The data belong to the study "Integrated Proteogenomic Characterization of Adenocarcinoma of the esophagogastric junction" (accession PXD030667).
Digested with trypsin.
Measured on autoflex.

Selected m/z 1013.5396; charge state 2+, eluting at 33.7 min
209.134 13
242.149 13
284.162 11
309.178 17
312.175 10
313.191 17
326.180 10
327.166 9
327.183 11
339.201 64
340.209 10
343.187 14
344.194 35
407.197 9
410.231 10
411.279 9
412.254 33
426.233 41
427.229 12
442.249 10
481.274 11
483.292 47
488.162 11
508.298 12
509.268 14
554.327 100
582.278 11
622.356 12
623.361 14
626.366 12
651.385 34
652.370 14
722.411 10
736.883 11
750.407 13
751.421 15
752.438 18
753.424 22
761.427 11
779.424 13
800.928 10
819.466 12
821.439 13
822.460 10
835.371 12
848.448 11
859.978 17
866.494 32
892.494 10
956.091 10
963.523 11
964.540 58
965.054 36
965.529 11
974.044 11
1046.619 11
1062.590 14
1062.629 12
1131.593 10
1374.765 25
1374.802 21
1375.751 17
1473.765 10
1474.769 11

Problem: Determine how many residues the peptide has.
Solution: The peptide is 19 residues long.

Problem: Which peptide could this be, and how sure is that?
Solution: PIQSKPQSPVIQAAAVS[+79.9663]PK
ID confidence: firm, 99%

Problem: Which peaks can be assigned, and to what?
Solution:
int IQ	242.15
int SPV	284.16
y3-H3PO4	313.19
int QSK-H2O	326.18
b3	339.20
int QSK	344.19
y4-H3PO4	412.25
b4	426.23
y5-H3PO4	483.29
int PQSPV	509.27
b5	554.33
int PQSPVI	622.36
b6	651.39
b12^2	652.37
y14^2	736.88
b15-NH3^2	750.41
y8-H3PO4	753.42
b7-H2O	761.43
y15^2	800.93
b9	963.52
p-H3PO4^2	964.54
b10	1062.59
y11-H3PO4	1062.63
b13	1374.77